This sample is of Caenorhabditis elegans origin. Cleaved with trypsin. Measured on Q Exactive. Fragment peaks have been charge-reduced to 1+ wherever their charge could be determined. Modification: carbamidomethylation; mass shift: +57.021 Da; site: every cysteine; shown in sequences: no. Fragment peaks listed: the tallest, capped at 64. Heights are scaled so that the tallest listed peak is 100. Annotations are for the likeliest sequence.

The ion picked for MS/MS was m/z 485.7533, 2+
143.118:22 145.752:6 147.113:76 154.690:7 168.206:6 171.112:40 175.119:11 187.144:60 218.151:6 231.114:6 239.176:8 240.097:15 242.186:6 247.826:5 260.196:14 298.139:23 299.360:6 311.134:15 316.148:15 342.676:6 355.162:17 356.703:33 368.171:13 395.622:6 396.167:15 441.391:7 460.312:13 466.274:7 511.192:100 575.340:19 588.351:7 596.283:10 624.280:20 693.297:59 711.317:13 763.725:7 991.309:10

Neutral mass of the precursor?
969.492 Da [(m/z − 1.00728) × 2].

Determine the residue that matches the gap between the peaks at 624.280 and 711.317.
Here the gap is 87.037, a match for serine (S) with its residue mass of 87.032.

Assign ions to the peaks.
y1	147.11
y2	260.20
y4	460.31
y5	575.34
y6²⁺	356.70
b3	396.17
b4	511.19
b5	624.28
b6	711.32
y2-H2O	242.19
b6-H2O	693.30
a2	231.11
a3	368.17
a5	596.28
internal DIS-H2O	298.14
internal DIS	316.15

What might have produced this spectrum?
[-17.0265]-QFHDISLK (99%)

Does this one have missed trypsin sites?
Count: 0.

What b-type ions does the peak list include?
b3, b4, b5 and b6.

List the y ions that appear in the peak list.
y1, y2, y4, y5 and y6.

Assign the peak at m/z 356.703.
m/z 356.703, ion y6²⁺, the last 6 residues (HDISLK), charge 2+.